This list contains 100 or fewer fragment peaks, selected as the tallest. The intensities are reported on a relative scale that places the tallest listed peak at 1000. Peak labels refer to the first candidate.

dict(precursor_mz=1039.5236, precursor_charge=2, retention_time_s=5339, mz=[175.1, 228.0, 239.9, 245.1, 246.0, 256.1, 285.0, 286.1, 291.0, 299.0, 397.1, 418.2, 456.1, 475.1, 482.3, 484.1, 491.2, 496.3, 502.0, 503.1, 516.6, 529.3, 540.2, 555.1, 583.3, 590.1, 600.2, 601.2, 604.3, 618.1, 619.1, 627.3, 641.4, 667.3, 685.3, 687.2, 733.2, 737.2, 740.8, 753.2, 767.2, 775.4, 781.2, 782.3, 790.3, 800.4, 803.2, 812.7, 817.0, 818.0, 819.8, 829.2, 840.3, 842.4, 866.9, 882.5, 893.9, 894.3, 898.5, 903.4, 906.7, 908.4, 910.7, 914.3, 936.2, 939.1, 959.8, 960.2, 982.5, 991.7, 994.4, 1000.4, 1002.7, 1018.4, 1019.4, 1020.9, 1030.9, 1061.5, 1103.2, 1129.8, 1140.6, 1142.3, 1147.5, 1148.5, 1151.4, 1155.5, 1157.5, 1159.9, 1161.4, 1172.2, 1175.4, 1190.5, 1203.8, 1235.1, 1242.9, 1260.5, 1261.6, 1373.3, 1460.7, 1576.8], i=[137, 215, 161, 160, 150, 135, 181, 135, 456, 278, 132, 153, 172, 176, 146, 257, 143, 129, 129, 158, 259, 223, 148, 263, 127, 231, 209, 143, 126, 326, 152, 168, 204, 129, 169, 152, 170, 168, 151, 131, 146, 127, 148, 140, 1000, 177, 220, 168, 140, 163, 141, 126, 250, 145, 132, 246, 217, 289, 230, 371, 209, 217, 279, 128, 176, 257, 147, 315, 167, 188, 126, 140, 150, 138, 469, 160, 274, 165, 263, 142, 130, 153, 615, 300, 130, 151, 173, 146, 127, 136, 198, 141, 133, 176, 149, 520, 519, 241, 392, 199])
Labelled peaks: 228.0: b(3)-H2O+; 246.0: b(3)+; 291.0: y(3)+; 299.0: b(4)-H2O+; 475.1: a(5)+; 491.2: y(5)+; 503.1: b(5)+; 590.1: a(6)+; 600.2: b(6)-H2O+; 604.3: y(6)+; 618.1: b(6)+; 619.1: b(6)+ 13C; 687.2: b(7)-H2O+; 733.2: y(7)+; 790.3: y(8)+; 903.4: y(9)+; 1000.4: y(10)-H2O+; 1018.4: y(10)+; 1147.5: y(11)+; 1148.5: y(11)+ 13C; 1157.5: b(11)-H2O+; 1175.4: b(11)+; 1260.5: y(12)+; 1261.6: y(12)+ 13C; 1460.7: y(14)+
Peptide candidates: {"SGTAWDSILEDIGELSLSGK": "99%"}
Chemical formula: C90H144N22O34; Matched intensity: 35%; Bonds covered: 12 of 19; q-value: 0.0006; Measured neutral mass: 2077.033 Da; Residues the ladder does not order: S1-T3, A4-W5, S7-I8, S16-L17, S18-K20

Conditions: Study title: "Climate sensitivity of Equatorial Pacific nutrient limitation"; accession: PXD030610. The sample: organism: marine plankton community; material: filtered near-surface seawater particles. The proteins underwent trypsin digestion. The mass spectrometer was Orbitrap Fusion. Fragments were measured at unit resolution, so match them within 0.5 m/z.